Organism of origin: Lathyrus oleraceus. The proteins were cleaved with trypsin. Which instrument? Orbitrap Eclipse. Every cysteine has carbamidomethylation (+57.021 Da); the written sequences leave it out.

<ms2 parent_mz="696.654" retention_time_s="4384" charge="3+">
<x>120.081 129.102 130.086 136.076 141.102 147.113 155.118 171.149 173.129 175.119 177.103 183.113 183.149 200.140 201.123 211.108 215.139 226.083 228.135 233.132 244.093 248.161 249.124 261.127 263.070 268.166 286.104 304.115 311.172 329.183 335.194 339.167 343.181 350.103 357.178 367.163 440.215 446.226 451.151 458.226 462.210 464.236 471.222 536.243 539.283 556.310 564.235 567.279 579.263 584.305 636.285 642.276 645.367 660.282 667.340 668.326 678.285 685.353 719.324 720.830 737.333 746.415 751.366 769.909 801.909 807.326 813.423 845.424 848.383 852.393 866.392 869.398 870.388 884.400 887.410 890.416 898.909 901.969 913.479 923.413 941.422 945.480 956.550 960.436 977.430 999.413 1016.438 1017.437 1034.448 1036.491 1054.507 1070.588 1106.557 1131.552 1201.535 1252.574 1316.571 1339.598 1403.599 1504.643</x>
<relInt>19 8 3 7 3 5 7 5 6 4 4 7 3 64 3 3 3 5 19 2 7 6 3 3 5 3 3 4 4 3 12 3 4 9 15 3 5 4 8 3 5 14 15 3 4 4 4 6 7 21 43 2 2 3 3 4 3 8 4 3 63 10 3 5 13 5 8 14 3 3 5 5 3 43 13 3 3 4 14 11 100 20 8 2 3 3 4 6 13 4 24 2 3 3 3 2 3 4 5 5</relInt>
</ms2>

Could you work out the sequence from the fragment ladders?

Since the precursor at m/z 696.654 has charge 3+, its neutral mass is 2086.940 Da.

y ions in order from the C-terminus, measured from water plus a proton (19.018):
y1 147.113: +128.095 = K
y2 248.161: +101.048 = T
y3 335.194: +87.033 = S
y4 464.236: +129.042 = E
y5 579.263: +115.027 = D
y6 636.285: +57.022 = G
y7 737.333: +101.048 = T
y8 884.400: +147.067 = F
y9 941.422: +57.022 = G
y10 1054.507: +113.085 = L/I
y11 1201.535: +147.028 = M(+15.99)
y12 1316.571: +115.036 = D
y13 1403.599: +87.028 = S
y14 1504.643: +101.044 = T
Subtracting the last y ion from MH+: 583.30 = residues not identified by this step

Reading the b ions from the N-terminus, with a proton (1.007) as the start:
b2 228.135: +227.128 = a gap consistent with A + R, or L/I + N, or Q + V
b3 357.178: +129.043 = E
b4 471.222: +114.044 = N
b5 584.305: +113.083 = L/I
b6 685.353: +101.048 = T
b8 887.410: +202.057 = a gap consistent with D + S
b9 1034.448: +147.038 = M(+15.99)

Result: {227.128}ENLTSDM[+15.9949]LGFTGDESTK, incomplete where a mass is shown. Any L could be I.

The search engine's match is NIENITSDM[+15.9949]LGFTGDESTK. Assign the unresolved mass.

227.128 Da is NI, whose residues add up to 227.127.
Peptide mass: 2086.936 Da (calculated).

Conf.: very high
Interpreted peaks: {"immonium F": 120.08, "y1-H2O": 129.10, "y1-NH3": 130.09, "y1": 147.11, "a2": 200.14, "b2-NH3": 211.11, "int. IT": 215.14, "int. EN-H2O": 226.08, "b2": 228.14, "int. M[+15.9949]L-CO": 233.13, "int. EN": 244.09, "y2": 248.16, "int. FT": 249.12, "int. M[+15.9949]L": 261.13, "int. DM[+15.9949]": 263.07, "int. TSD-H2O": 286.10, "int. TSD": 304.12, "a3": 329.18, "y3": 335.19, "b3-H2O": 339.17, "int. SDM[+15.9949]": 350.10, "b3": 357.18, "y4-H2O": 446.23, "int. TSDM[+15.9949]": 451.15, "int. ENIT": 458.23, "y9-H2O++": 462.21, "y4": 464.24, "b4": 471.22, "a5": 556.31, "b5-NH3": 567.28, "y5": 579.26, "b5": 584.31, "y6": 636.29, "b6-H2O": 667.34, "b6-NH3": 668.33, "b6": 685.35, "y7-H2O": 719.32, "y7": 737.33, "y16++": 866.39, "b8-H2O": 869.40, "b8-NH3": 870.39, "y8": 884.40, "b8": 887.41, "y9-H2O": 923.41, "y9": 941.42, "b9-H2O": 1016.44, "b9": 1034.45, "y10-H2O": 1036.49, "y10": 1054.51, "y11": 1201.54, "y12-CH4SO": 1252.57, "y12": 1316.57, "y13-CH4SO": 1339.60, "y13": 1403.60, "y14": 1504.64}